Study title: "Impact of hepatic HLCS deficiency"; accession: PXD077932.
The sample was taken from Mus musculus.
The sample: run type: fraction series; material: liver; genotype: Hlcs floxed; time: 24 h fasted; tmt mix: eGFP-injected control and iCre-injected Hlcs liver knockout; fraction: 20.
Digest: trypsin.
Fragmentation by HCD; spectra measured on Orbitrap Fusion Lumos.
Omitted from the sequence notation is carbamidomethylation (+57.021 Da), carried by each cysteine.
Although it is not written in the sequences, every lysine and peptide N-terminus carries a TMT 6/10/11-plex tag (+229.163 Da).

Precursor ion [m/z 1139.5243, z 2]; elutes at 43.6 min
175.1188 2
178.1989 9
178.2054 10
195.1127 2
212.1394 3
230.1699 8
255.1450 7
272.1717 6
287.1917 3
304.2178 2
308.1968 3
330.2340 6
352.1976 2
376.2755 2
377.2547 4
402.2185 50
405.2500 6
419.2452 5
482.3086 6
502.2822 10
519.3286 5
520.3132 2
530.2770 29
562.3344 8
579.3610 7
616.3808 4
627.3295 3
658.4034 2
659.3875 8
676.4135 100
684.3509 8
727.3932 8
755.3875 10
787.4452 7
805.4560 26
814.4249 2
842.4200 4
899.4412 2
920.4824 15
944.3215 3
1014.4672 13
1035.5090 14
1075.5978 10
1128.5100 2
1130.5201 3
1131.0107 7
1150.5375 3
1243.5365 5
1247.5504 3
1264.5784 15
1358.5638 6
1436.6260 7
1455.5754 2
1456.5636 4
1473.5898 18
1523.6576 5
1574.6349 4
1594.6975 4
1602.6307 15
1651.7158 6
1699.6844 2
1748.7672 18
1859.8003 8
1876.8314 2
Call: GDQPGASGDNDDDEPPPLPR [0.99]
Calculated mass: 2277.0348 Da
Bond coverage: 18 of 19
From protein: Membrane-associated progesterone receptor component 1 (Pgrmc1, O55022)
Location: 48-67
Neutral mass: 2277.034 Da
Matched peaks:
ion	m/z
y_1	175.1188
y_2	272.1717
y_4	482.3086
y_5	579.3610
y_6	676.4135
y_7	805.4560
y_8	920.4824
y_9	1035.5090
y_10	1150.5375
y_11	1264.5784
y_13	1436.6260
y_14	1523.6576
y_15	1594.6975
y_16	1651.7158
y_17	1748.7672
y_18	1876.8314
b_1	287.1917
b_2	402.2185
b_3	530.2770
b_4	627.3295
b_5	684.3509
b_6	755.3875
b_7	842.4200
b_8	899.4412
b_9	1014.4672
b_10	1128.5100
b_11	1243.5365
b_12	1358.5638
b_13	1473.5898
b_14	1602.6307
b_15	1699.6844
y_2-NH3	255.1450
y_5-NH3	562.3344
y_6-NH3	659.3875
y_7-H2O	787.4452
y_11-NH3	1247.5504
y_18-NH3	1859.8003
b_13-H2O	1455.5754
b_13-NH3	1456.5636
a_3	502.2822
a_6	727.3932
a_7	814.4249
a_14	1574.6349
prec-H2O++	1130.5201
prec-NH3++	1131.0107
internal PP	195.1127
internal PPL	308.1968
internal PPPL	405.2500
cleaved tag	230.1699